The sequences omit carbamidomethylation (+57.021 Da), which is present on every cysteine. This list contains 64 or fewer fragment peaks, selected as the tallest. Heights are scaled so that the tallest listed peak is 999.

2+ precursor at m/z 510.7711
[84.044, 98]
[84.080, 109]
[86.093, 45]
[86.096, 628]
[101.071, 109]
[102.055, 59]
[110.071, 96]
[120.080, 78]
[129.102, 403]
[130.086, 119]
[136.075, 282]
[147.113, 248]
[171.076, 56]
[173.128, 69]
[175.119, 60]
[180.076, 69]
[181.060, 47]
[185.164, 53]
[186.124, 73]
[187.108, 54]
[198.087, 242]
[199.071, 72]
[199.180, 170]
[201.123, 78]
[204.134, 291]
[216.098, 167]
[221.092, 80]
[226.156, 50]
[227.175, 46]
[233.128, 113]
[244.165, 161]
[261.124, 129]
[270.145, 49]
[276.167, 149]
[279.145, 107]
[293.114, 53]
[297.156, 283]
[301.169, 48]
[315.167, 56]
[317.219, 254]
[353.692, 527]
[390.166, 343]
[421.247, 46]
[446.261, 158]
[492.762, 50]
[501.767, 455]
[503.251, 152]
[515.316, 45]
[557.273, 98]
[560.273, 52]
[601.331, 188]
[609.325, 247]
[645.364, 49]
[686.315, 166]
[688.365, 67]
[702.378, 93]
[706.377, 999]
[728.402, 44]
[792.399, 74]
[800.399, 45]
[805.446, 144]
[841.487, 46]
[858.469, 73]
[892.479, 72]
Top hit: QSVPYELGK
How sure: 99%
Share of listed intensity explained: 76%; Cleavages seen: 8 of 8; Precursor neutral mass: 1019.528 Da; Residues the ladder does not order: none
Peak labels: 84.04: E-H2O immonium, 84.08: K-NH3 immonium, 86.10: L/I immonium, 101.07: a1, 102.06: E immonium, 129.10: y1-H2O, 130.09: y1-NH3, 136.08: Y immonium, 147.11: y1, 186.12: y2-H2O, 187.11: y2-NH3, 198.09: b2-H2O, 199.07: b2-NH3, 204.13: y2, 216.10: b2, 233.13: internal-PY-CO, 261.12: internal-PY, 293.11: internal-YE, 297.16: b3-H2O, 315.17: b3, 317.22: y3, 353.69: y6++, 390.17: internal-PYE, 446.26: y4, 501.77: parent-H2O++, 503.25: internal-PYEL, 557.27: b5-H2O, 560.27: internal-PYELG, 609.33: y5, 686.32: b6-H2O, 688.37: y6-H2O, 706.38: y6, 805.45: y7, 892.48: y8

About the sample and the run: Species sampled: Prevotella intermedia ATCC 25611 = DSM 20706. Experimental condition: strain: ATCC 25611; medium: brain-heart infusion and tryptic soy broth with hemin, vitamin K and cysteine; time: 24 h growth. The protease used was trypsin. These spectra were measured on Orbitrap Fusion Lumos.